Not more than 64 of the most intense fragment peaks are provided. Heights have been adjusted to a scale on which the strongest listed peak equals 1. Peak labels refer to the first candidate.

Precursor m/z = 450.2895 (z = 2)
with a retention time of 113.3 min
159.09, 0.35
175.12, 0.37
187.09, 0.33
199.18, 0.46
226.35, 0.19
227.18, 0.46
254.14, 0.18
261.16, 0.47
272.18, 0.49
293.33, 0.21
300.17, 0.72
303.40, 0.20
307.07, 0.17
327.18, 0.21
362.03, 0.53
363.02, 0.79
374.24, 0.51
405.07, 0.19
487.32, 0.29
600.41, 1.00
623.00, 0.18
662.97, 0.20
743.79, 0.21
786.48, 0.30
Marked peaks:
y2: 261.16
y3: 374.24
y4: 487.32
y5: 600.41
y6: 786.48
b2: 300.17
a2: 272.18
int. LI-CO: 199.18
int. LI: 227.18
Imm-W: 159.09
ID: LWLIINK (confidence 0.99)
Calculated monoisotopic mass: 898.5640 Da; Bond coverage: 5 of 6; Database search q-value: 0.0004; Source protein: AAA domain-containing protein (aq_1404, O67404); Organism: Aquifex aeolicus; Precursor neutral mass: 898.564 Da; Residues the ladder does not order: N6-K7

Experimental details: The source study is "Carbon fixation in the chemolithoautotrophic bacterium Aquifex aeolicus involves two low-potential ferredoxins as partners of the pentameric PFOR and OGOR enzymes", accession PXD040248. In terms of species, the sample is from Aquifex aeolicus. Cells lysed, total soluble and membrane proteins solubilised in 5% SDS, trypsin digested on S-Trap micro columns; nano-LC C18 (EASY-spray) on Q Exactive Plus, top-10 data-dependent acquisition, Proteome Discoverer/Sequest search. Sample conditions: strain: VF5; material: cells; medium: SME mineral medium with H2/CO2 and thiosulfate; time: late exponential phase; extract: soluble fraction. Proteins were subjected to digestion with trypsin. Dissociation method: HCD.